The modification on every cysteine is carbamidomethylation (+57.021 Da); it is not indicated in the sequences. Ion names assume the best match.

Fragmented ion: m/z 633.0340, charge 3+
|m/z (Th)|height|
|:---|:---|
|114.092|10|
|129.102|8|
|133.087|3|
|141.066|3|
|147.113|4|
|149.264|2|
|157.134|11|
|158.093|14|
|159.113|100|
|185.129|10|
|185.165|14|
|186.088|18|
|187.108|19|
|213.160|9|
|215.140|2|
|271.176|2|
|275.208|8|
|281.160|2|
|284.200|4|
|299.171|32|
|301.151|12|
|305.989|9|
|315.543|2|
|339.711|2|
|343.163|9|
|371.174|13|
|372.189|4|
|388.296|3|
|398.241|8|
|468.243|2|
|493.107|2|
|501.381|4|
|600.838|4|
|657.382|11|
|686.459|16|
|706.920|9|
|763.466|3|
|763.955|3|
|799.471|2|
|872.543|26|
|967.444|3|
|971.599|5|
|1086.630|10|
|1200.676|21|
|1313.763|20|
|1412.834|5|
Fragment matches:
129.10 → y1-H2O
147.11 → y1
157.13 → int(AL-CO)
158.09 → int(NA-CO)
159.11 → a2
185.13 → int(AL)
185.17 → int(LV-CO)
186.09 → int(NA)
187.11 → b2
213.16 → int(LV)
275.21 → y2
284.20 → int(ALV)
299.17 → int(NAL)
301.15 → b3
343.16 → int(LND)
372.19 → b4
388.30 → y3
398.24 → int(VNAL)
468.24 → b5-NH3
501.38 → y4
600.84 → y10++
657.38 → y11++
686.46 → y6
706.92 → y12++
763.47 → y13++
872.54 → y7
971.60 → y8
1086.63 → y9
1200.68 → y10
1313.76 → y11
1412.83 → y12
Top candidate: SVNALVLNDVWGQLLKK
Match probability: 99%
Alternatives: nothing close
Modifications: none | Formula: C87H145N23O24 | Explained intensity: 87% | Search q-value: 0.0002 | Protein's organism: Clostridioides difficile | Observed mass: 1896.080 Da | Residues the ladder does not order: S1-V2, G12-Q13

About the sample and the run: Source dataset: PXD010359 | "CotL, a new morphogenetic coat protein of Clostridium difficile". Sample source (organism): Clostridioides difficile 630. Sample conditions: strain: 630; material: spores; extract: total spore proteins, urea 8 M. Digestion enzyme: trypsin. Mass spectrometer Q Exactive HF, fragmentation HCD.